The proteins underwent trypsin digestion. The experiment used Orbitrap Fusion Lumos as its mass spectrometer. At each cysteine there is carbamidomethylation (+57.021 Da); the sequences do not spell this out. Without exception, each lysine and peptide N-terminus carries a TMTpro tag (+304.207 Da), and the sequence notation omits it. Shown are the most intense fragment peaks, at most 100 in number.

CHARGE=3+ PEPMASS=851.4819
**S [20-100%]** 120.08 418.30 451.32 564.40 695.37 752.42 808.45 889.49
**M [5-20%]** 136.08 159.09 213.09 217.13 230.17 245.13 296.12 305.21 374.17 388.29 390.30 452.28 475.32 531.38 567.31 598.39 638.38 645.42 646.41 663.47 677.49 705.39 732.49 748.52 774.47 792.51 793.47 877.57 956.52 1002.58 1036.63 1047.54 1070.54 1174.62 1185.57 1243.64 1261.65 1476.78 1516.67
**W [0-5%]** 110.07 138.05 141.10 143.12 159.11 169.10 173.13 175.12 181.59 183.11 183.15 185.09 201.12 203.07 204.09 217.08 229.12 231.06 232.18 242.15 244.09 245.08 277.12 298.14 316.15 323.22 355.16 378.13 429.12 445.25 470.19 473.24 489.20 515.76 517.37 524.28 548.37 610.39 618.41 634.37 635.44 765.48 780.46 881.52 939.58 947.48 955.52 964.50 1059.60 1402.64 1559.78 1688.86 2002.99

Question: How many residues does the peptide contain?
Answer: Length: 18 residues.

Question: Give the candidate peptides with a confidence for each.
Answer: LLNEDLGDSLDSVEALLK
Probability: 0.99

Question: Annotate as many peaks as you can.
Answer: internal SL-CO at 173.13; internal SL-H2O at 183.11; internal SL at 201.12; internal DS at 203.07; internal ED-CO at 217.08; internal DL at 229.12; internal NE at 244.09; internal ED at 245.08; internal DSL-H2O at 298.14; tag ion at 305.21; internal DSL at 316.15; a1 at 390.30; b1 at 418.30; y1 at 451.32; b2 at 531.38; y2 at 564.40; b3 at 645.42; y3 at 677.49; y4 at 748.52; b4 at 774.47; y5 at 877.57; b5 at 889.49; b6 at 1002.58; b7 at 1059.60; b8 at 1174.62; b9-H2O at 1243.64; b9 at 1261.65; b12-NH3 at 1559.78

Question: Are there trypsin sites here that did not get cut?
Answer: No, none.

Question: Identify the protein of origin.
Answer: Spectrin alpha chain, non-erythrocytic 1 (Sptan1, P16546), residues 490 to 507.

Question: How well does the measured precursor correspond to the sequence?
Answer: The mass error is -0.1 ppm, as the calculated m/z is 851.4820.